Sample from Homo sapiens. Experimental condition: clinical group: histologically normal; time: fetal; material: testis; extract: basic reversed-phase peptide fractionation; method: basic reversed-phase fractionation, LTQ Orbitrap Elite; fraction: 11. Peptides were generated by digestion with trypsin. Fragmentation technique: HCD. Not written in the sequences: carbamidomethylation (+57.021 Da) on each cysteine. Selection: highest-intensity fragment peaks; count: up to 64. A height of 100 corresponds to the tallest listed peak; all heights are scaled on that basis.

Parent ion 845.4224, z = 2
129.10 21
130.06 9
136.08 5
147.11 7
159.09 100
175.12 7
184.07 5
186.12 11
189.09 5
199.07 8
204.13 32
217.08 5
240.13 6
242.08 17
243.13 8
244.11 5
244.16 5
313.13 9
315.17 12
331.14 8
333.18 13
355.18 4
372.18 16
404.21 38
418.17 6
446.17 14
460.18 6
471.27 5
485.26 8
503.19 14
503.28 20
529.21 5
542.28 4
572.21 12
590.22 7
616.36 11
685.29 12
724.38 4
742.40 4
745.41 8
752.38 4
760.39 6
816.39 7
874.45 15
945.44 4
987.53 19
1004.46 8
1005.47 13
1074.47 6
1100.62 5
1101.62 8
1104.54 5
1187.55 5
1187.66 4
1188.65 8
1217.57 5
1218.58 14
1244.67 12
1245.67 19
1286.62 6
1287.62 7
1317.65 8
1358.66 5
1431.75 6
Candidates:
1. (carb)-SEWGSLLEELVAEGK (0.99)
Modified residues: carbamylation on the N-terminus; Matched intensity: 72%
Labelled peaks:
129.10 21 y1-H2O
130.06 9 unassigned
136.08 5 unassigned
147.11 7 y1
159.09 100 W immonium
175.12 7 unassigned
184.07 5 unassigned
186.12 11 y2-H2O
189.09 5 unassigned
199.07 8 unassigned
204.13 32 y2
217.08 5 unassigned
240.13 6 unassigned
242.08 17 b2-H2O
243.13 8 int(LE)
244.11 5 int(WG)
244.16 5 unassigned
313.13 9 int(WGS-H2O)
315.17 12 y3-H2O
331.14 8 int(WGS)
333.18 13 y3
355.18 4 unassigned
372.18 16 int(LEE)
404.21 38 y4
418.17 6 a3
446.17 14 b3
460.18 6 int(EWGS)
471.27 5 unassigned
485.26 8 int(LLEE)
503.19 14 b4
503.28 20 y5
529.21 5 unassigned
542.28 4 unassigned
572.21 12 b5-H2O
590.22 7 b5
616.36 11 y6
685.29 12 b6-H2O
724.38 4 unassigned
742.40 4 unassigned
745.41 8 y7
752.38 4 unassigned
760.39 6 unassigned
816.39 7 b7
874.45 15 y8
945.44 4 b8
987.53 19 y9
1004.46 8 unassigned
1005.47 13 unassigned
1074.47 6 b9
1100.62 5 y10
1101.62 8 unassigned
1104.54 5 unassigned
1187.55 5 b10
1187.66 4 y11
1188.65 8 unassigned
1217.57 5 unassigned
1218.58 14 unassigned
1244.67 12 y12
1245.67 19 unassigned
1286.62 6 b11
1287.62 7 b11 13C
1317.65 8 unassigned
1358.66 5 unassigned
1431.75 6 unassigned